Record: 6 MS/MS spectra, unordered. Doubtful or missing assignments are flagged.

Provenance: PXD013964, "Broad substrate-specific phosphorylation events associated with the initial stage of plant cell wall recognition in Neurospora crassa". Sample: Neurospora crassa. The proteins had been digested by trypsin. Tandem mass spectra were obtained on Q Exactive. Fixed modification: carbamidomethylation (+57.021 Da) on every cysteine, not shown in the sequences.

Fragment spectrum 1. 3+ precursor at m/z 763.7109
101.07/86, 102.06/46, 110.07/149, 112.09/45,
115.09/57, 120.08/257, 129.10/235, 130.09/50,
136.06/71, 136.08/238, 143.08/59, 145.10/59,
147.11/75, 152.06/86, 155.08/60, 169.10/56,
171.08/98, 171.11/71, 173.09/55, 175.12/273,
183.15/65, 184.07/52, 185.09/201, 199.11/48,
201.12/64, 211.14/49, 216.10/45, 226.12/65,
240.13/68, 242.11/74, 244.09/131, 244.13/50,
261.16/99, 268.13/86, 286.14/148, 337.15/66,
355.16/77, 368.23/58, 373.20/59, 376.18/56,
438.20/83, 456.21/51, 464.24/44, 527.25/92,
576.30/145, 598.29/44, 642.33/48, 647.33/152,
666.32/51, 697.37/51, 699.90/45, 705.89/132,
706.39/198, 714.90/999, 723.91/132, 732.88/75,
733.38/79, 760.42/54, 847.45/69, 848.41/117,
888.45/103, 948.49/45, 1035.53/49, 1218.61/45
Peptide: [Acetyl]-AATSTAAVDQLAADLGNTSLDNK
Certainty: 0.90
Modifications: acetylation on the N-terminus
Formula: C94H157N27O39
Theoretical neutral mass: 2288.1132 Da
Backbone bonds with an ion: 7 of 22
Assigned peaks: 101.07: imm Q, 129.10: y1-H2O, 130.09: y1-NH3, 147.11: y1, 185.09: b2, 244.13: y2-NH3, 261.16: y2, 268.13: b3-H2O, 286.14: b3, 355.16: b4-H2O, 376.18: y3, 456.21: b5-H2O, 527.25: b6-H2O, 576.30: y5, 848.41: y8

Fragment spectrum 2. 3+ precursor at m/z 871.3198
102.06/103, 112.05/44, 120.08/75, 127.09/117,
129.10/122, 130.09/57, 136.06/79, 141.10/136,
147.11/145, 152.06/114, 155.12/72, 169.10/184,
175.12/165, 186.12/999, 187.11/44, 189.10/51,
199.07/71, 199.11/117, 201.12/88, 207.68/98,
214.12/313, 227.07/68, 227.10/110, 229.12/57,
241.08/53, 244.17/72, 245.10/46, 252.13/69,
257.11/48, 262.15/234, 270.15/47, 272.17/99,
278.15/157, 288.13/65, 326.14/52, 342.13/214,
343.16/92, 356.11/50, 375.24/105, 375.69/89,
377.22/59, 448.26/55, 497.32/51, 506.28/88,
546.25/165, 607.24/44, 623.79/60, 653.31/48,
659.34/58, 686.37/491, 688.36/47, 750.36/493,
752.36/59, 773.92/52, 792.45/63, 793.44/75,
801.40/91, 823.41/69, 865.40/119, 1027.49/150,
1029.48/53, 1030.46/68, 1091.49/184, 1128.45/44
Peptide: NVEEDNES[Phospho]DLS[Phospho]EPEDPM[Oxidation]MLSR
Certainty: 0.85
Next best: NVEEDNES[Phospho]DLS[Phospho]EPEDPMM[Oxidation]LSR - 0.10
The fragments leave the site open.
Modifications: phosphorylation on S8, phosphorylation on S11 and oxidation on M17
Formula: C97H156N26O50P2S2
Theoretical neutral mass: 2610.9380 Da
Backbone bonds with an ion: 10 of 20
Assigned peaks (first sequence): 102.06: imm E, 175.12: y1, 186.12: a2, 199.11: internal EP-CO, 201.12: internal LS, 214.12: b2, 227.10: internal EP, 229.12: internal VE, 245.10: internal PM[Oxidation], 262.15: y2, 326.14: b3-NH3, 342.13: internal PED, 343.16: b3, 375.24: y3, 375.69: y6++, 506.28: y4, 546.25: y9++, 653.31: y5, 686.37: y6-CH4SO, 750.36: y6, 801.40: y7-CH4SO, 865.40: y7, 1027.49: y9-CH4SO, 1091.49: y9

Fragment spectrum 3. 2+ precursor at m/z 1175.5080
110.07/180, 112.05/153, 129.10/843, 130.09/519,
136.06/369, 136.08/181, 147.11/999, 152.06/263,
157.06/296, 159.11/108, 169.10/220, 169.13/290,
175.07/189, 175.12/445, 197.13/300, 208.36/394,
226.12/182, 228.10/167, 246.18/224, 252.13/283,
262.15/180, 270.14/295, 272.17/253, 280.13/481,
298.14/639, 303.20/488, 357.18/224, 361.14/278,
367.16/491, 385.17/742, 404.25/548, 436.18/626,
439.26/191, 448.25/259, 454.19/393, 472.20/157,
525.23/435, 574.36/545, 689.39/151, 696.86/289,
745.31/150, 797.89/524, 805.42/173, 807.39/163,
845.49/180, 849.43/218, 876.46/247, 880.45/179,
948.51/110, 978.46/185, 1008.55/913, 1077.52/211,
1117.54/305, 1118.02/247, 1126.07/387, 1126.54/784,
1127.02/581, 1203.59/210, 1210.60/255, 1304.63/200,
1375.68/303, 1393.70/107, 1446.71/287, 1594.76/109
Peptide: [Gln->pyro-Glu]-QSVSSADSDS[Phospho]LSDYRDGLTGVK
Certainty: 0.70
Next best: [Gln->pyro-Glu]-QSVSSADS[Phospho]DSLSDYRDGLTGVK - 0.25
The fragments leave the site open.
Assigned peaks (first sequence): 129.10: y1-H2O, 130.09: y1-NH3, 136.08: imm Y, 147.11: y1, 157.06: internal SS-H2O, 175.07: internal SS, 246.18: y2, 270.14: a3, 280.13: b3-H2O, 298.14: b3, 303.20: y3, 357.18: a4, 361.14: internal SSAD, 367.16: b4-H2O, 385.17: b4, 404.25: y4, 454.19: b5-H2O, 472.20: b5, 525.23: b6-H2O, 574.36: y6, 689.39: y7, 696.86: y13-H3PO4++, 745.31: b8, 797.89: y15-H3PO4++, 845.49: y8, 1008.55: y9, 1210.60: y11, 1594.76: y15-H3PO4

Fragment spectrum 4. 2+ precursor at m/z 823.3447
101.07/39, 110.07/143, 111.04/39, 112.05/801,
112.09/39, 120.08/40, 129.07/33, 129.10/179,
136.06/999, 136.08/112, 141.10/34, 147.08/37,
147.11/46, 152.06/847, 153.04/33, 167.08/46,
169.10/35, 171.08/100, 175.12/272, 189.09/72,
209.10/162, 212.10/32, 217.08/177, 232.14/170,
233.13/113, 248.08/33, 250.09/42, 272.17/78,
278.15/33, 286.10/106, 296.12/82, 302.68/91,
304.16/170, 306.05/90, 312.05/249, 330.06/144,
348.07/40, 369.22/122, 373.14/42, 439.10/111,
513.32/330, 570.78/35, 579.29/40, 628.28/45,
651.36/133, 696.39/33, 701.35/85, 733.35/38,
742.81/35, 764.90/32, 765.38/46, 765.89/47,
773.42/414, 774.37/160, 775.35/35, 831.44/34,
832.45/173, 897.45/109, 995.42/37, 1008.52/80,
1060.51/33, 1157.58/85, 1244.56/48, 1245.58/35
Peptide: TDSSPYSNNS[Phospho]PALGR
Certainty: 0.90
Next best: TDSSPYS[Phospho]NNSPALGR - 0.05
The fragments leave the site open.
Modifications: phosphorylation on S10
Formula: C64H101N20O29P
Theoretical neutral mass: 1644.6781 Da
Backbone bonds with an ion: 6 of 14
Assigned peaks (first sequence): 112.09: imm R-NH3, 136.08: imm Y, 175.12: y1, 189.09: a2, 217.08: b2, 232.14: y2, 286.10: b3-H2O, 373.14: b4-H2O, 513.32: y5, 579.29: y11-H3PO4++, 628.28: y11++, 696.39: y7-H3PO4, 897.45: y9-H3PO4, 995.42: y9, 1060.51: y10-H3PO4, 1157.58: y11-H3PO4

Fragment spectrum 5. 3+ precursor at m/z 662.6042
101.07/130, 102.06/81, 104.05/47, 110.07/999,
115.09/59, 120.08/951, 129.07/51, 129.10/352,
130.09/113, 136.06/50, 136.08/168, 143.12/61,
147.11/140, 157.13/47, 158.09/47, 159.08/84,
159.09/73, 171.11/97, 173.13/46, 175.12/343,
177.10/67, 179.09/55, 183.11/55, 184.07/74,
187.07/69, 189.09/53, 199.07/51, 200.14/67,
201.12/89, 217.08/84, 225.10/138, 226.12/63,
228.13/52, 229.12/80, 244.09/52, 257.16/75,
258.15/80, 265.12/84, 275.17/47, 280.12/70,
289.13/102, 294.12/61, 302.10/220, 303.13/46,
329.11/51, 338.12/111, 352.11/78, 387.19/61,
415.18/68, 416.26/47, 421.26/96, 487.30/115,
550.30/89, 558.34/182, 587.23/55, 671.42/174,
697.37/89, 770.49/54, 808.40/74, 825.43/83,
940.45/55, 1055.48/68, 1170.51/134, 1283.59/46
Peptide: HSS[Phospho]SSHLDDDQFEFVR
Certainty: 0.40
Next best: HSSSS[Phospho]HLDDDQFEFVR - 0.30; HSSS[Phospho]SHLDDDQFEFVR - 0.25
The fragments leave the site open.
Assigned peaks (first sequence): 101.07: imm Q, 102.06: imm E, 110.07: imm H, 120.08: imm F, 158.09: y1-NH3, 175.12: y1, 201.12: internal LD-CO, 225.10: b2, 229.12: internal LD, 244.09: internal DQ, 257.16: y2-NH3, 294.12: b3-H3PO4, 352.11: b6++, 421.26: y3, 550.30: y4, 697.37: y5, 808.40: y6-NH3, 825.43: y6, 940.45: y7, 1055.48: y8, 1170.51: y9, 1283.59: y10

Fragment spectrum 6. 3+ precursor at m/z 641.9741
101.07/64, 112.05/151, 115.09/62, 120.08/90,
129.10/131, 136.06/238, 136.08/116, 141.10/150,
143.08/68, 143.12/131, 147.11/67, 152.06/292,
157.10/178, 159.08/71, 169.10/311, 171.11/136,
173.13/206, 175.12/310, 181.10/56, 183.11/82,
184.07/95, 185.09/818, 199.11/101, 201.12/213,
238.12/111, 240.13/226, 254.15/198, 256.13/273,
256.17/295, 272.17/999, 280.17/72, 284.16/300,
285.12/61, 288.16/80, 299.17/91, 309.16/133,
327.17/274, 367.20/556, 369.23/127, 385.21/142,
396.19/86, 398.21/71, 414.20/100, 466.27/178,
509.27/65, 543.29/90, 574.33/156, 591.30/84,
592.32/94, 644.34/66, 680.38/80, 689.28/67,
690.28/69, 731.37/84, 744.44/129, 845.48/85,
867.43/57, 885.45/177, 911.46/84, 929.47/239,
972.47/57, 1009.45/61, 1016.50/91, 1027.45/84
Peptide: [Acetyl]-AAVTVSPAASPTSTTTS[Phospho]PR
Certainty: 0.80
Next best: [Acetyl]-AAVTVSPAASPTSTT[Phospho]TSPR - 0.10; [Acetyl]-AAVTVSPAASPTSTTT[Phospho]SPR - 0.05
The fragments leave the site open.
Assigned peaks (first sequence): 115.09: internal AA-CO, 141.10: internal PA-CO, 143.08: internal AA, 143.12: internal AV-CO, 157.10: a2, 159.08: internal AS, 169.10: internal PA, 171.11: internal AV, 173.13: internal VT-CO, 175.12: y1, 181.10: internal PT-H2O, 183.11: internal VT-H2O, 185.09: b2, 199.11: internal PT, 201.12: internal VT, 238.12: internal SPA-H2O, 240.13: internal PAA, 256.13: internal SPA, 256.17: a3, 272.17: y2, 284.16: b3, 288.16: internal TVS, 327.17: internal SPAA, 367.20: b4-H2O, 385.21: b4, 466.27: b5-H2O, 543.29: y5-H3PO4, 644.34: y6-H3PO4, 731.37: y7-H3PO4, 929.47: y9-H3PO4, 1016.50: y10-H3PO4, 1027.45: y9